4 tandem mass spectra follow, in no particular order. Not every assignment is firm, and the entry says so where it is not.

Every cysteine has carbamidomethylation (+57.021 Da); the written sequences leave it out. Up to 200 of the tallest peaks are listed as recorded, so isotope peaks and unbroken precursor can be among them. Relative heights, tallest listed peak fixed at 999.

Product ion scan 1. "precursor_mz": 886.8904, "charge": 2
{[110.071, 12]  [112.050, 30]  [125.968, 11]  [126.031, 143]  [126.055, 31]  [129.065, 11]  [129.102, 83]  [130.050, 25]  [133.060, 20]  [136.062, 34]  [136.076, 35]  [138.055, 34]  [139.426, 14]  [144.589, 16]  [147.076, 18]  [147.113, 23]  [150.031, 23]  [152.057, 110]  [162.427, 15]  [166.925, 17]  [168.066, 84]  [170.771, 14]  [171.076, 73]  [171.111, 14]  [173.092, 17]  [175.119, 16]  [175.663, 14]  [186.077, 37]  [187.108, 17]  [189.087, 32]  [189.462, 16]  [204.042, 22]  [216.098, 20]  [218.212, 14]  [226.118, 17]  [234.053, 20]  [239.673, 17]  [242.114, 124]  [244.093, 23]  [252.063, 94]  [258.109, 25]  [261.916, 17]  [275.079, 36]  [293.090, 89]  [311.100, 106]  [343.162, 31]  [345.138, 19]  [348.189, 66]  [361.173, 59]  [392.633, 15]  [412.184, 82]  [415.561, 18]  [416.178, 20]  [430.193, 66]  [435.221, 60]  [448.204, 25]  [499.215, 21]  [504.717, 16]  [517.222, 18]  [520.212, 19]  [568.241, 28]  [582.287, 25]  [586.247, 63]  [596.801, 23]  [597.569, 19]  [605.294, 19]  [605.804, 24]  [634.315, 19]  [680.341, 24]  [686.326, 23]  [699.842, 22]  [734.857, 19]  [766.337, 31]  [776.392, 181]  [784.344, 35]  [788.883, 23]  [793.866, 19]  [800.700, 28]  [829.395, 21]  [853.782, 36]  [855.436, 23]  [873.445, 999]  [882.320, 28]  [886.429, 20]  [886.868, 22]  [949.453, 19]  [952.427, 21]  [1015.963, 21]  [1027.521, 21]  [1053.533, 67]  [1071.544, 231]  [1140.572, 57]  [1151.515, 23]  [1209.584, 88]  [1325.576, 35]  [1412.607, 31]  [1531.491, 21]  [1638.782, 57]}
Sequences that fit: {"STATSSS(ph)PTPPPFSSNK": 0.90, "STATSS(ph)SPTPPPFSSNK": 0.05}
Too few site-determining ions to place the modification firmly.
Assigned peaks (top candidate): 147.113 = y1; 348.189 = y3; 435.221 = y4; 582.287 = y5; 776.392 = y7; 873.445 = y8; 1071.544 = y10; 1325.576 = y12; 1412.607 = y13; 189.087 = b2; 361.173 = b4; 448.204 = b5; 129.102 = y1-H2O; 855.436 = y8-H2O; 1053.533 = y10-H2O; 1140.572 = y11-H3PO4; 784.344 = y15-NH3++; 171.076 = b2-H2O; 242.114 = b3-H2O; 343.162 = b4-H2O; 430.193 = b5-H2O; 517.222 = b6-H2O; 882.320 = b9-H2O; 173.092 = internal TA

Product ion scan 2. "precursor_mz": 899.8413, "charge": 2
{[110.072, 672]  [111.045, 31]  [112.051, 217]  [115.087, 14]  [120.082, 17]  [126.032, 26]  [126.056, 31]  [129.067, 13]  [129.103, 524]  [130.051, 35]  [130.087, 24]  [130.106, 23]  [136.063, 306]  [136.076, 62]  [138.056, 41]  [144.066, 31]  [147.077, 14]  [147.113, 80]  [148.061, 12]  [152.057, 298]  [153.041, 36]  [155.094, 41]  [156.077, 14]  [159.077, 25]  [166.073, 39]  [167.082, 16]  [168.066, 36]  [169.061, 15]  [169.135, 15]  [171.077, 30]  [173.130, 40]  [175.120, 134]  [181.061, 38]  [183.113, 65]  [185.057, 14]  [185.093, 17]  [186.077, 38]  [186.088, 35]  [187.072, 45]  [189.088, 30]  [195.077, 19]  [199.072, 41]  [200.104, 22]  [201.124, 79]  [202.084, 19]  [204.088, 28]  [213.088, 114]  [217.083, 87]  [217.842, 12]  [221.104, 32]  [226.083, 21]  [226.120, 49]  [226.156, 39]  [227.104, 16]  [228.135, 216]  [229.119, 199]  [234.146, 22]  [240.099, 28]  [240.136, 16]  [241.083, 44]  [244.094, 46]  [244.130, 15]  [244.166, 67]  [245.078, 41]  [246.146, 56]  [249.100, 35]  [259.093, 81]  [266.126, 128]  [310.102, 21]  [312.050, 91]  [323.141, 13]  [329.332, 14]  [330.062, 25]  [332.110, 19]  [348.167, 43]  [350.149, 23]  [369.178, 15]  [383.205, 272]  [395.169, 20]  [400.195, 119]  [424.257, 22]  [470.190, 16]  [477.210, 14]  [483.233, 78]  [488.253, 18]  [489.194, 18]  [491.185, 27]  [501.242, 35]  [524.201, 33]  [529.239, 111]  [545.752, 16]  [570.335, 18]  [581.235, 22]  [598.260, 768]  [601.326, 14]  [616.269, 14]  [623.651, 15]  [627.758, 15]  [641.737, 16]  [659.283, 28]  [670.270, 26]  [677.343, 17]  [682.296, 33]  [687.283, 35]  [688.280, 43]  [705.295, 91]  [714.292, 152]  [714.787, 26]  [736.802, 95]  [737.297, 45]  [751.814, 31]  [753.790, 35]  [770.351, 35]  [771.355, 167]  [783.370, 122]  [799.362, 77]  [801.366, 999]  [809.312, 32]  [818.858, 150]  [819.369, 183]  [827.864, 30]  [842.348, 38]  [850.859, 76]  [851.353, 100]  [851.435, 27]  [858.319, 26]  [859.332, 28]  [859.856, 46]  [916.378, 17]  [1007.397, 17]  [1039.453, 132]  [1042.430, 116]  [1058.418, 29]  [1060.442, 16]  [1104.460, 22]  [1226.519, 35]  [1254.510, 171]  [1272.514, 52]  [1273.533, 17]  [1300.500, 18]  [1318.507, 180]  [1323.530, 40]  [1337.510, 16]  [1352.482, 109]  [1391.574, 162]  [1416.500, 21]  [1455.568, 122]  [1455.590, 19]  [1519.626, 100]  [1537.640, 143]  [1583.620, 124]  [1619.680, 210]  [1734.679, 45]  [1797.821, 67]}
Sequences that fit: {"DAGRES(ph)PTMDM(ox)EHQV": 0.95}
Assigned peaks: 246.146 = y2; 383.205 = y3; 659.283 = y5; 187.072 = b2; 244.094 = b3; 400.195 = b4; 529.239 = b5; 228.135 = y2-H2O; 229.119 = y2-NH3; 1039.453 = y9-CH4SO; 169.061 = b2-H2O; 226.083 = b3-H2O; 598.260 = b6-H3PO4; 1042.430 = b10-H3PO4; 1318.507 = b12-H3PO4; 1352.482 = b12-CH4SO; 1455.568 = b13-H3PO4; 1583.620 = b14-H3PO4; 159.077 = a2; 501.242 = a5; 850.859 = p-H3PO4++; 395.169 = internal EHQ; 110.072 = imm H

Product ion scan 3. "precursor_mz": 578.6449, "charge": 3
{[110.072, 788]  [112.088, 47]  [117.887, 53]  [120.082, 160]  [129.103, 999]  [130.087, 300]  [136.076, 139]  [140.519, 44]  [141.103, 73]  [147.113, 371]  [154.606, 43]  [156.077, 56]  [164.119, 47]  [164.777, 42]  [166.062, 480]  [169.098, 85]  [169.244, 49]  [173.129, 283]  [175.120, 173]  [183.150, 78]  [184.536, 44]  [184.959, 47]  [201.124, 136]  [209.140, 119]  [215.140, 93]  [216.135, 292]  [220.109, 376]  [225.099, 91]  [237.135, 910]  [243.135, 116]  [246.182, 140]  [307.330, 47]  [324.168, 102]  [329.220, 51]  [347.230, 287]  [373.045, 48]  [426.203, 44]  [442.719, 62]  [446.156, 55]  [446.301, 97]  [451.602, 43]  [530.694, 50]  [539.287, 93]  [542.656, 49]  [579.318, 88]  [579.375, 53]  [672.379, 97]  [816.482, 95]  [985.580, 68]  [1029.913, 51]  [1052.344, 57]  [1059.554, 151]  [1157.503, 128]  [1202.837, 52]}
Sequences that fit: {"VHSLSKS(ph)VEQLVTVK": 0.55, "VHSLS(ph)KSVEQLVTVK": 0.45}
Too few site-determining ions to place the modification firmly.
Assigned peaks (top candidate): 147.113 = y1; 246.182 = y2; 347.230 = y3; 446.301 = y4; 816.482 = y7; 237.135 = b2; 324.168 = b3; 129.103 = y1-H2O; 130.087 = y1-NH3; 329.220 = y3-H2O; 215.140 = y4-NH3++; 539.287 = b10-H3PO4++; 209.140 = a2; 173.129 = internal SL-CO; 201.124 = internal SL; 216.135 = internal SK; 225.099 = internal HS; 110.072 = imm H

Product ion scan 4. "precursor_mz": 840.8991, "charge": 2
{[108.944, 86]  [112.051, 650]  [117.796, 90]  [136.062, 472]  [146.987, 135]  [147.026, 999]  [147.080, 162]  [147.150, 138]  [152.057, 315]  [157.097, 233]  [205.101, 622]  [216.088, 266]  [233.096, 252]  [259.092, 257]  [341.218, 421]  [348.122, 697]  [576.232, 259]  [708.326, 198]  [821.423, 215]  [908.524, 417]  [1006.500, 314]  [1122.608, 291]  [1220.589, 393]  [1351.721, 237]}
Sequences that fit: {"TMDLDVNALSIS(ph)PPK": 0.90, "TMDLDVNALS(ph)ISPPK": 0.05}
Too few site-determining ions to place the modification firmly.
Assigned peaks (top candidate): 341.218 = y3; 708.326 = y6; 821.423 = y7; 1006.500 = y9; 1220.589 = y11; 233.096 = b2; 348.122 = b3; 576.232 = b5; 908.524 = y9-H3PO4; 1122.608 = y11-H3PO4; 205.101 = a2

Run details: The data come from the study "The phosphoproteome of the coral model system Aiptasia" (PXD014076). The sample is from Exaiptasia diaphana. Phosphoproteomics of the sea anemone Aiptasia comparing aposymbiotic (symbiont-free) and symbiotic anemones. Protease: trypsin. The software merged each recognised isotope cluster into one peak at charge 1.